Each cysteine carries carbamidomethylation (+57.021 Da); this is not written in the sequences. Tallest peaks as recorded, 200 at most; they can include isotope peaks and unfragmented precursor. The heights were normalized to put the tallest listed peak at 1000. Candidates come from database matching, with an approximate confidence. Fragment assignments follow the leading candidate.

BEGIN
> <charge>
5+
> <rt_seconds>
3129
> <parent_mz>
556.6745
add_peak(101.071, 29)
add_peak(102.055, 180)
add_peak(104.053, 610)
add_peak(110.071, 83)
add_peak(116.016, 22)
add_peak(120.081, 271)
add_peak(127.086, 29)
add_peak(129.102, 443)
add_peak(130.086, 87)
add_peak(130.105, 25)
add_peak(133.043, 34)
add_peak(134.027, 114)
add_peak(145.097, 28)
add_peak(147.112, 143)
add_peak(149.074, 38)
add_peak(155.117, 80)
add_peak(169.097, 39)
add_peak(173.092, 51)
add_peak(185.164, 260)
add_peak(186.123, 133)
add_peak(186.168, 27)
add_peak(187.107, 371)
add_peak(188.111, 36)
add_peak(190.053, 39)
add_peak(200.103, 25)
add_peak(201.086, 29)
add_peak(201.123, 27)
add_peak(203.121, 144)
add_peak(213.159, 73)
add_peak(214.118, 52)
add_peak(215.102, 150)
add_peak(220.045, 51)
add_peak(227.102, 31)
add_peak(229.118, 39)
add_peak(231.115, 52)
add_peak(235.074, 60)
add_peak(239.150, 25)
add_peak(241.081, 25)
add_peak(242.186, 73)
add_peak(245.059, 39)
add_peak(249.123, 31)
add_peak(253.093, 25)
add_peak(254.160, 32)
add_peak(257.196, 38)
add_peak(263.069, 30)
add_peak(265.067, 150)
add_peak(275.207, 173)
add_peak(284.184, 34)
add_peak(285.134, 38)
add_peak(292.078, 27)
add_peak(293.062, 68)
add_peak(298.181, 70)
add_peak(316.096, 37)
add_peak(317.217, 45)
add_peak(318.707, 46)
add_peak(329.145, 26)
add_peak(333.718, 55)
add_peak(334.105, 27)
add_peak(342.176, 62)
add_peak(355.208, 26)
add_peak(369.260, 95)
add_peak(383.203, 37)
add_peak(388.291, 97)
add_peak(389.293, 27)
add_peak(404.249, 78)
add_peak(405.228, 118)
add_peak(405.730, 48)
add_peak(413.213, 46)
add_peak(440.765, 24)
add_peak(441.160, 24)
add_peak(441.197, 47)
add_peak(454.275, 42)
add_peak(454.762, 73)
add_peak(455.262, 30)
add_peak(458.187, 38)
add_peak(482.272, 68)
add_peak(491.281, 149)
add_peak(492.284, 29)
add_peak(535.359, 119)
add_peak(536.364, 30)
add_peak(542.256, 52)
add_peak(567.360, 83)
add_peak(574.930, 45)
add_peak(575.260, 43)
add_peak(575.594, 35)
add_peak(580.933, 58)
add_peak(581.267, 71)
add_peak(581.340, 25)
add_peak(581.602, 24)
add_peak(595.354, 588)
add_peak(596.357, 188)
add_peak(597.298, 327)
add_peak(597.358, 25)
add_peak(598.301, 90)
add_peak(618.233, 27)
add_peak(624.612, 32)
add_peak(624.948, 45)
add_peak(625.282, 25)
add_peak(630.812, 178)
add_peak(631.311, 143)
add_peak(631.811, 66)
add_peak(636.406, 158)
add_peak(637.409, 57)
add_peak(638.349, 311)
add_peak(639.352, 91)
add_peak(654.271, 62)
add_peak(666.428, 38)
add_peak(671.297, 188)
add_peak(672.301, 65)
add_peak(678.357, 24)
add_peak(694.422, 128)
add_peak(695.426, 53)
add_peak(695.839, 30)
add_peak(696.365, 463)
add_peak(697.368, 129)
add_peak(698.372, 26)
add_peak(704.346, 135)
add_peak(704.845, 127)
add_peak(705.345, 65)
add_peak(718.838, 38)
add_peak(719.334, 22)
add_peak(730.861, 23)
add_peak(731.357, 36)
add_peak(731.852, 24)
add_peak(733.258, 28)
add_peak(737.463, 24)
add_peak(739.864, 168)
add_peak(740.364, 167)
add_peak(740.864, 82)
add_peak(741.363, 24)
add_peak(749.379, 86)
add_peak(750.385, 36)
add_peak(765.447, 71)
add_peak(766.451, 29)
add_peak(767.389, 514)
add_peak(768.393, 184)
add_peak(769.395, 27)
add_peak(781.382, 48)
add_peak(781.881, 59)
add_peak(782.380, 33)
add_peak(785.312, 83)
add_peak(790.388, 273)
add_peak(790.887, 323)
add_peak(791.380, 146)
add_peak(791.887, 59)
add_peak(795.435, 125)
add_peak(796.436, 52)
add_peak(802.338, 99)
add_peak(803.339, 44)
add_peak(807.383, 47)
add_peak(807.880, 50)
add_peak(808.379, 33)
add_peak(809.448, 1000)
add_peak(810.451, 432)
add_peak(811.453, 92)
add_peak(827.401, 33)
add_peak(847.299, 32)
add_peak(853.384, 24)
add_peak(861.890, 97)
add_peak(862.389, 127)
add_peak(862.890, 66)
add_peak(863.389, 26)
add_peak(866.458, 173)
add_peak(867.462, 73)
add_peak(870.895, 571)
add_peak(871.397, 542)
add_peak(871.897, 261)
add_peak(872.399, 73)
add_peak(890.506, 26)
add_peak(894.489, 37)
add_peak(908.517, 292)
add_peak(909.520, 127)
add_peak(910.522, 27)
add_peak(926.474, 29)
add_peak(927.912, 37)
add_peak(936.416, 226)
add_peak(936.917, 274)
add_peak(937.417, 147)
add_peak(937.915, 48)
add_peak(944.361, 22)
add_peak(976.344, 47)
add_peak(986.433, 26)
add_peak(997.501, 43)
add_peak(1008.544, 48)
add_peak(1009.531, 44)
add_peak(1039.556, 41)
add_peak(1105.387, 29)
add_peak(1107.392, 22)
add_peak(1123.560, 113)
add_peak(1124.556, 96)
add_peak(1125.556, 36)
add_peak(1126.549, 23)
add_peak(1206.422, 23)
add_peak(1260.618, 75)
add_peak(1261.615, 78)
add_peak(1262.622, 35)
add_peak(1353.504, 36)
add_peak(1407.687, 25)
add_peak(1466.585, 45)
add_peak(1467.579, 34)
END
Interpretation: no peptide assigned

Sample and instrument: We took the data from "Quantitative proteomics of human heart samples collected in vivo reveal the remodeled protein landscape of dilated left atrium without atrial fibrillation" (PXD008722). This one is from Homo sapiens. The sample: material: right atrium biopsy; clinical group: mitral valve regurgitation; fraction: 3. Proteins were cut into peptides with trypsin. Mass spectrometer: Q Exactive. Fragmentation method: HCD.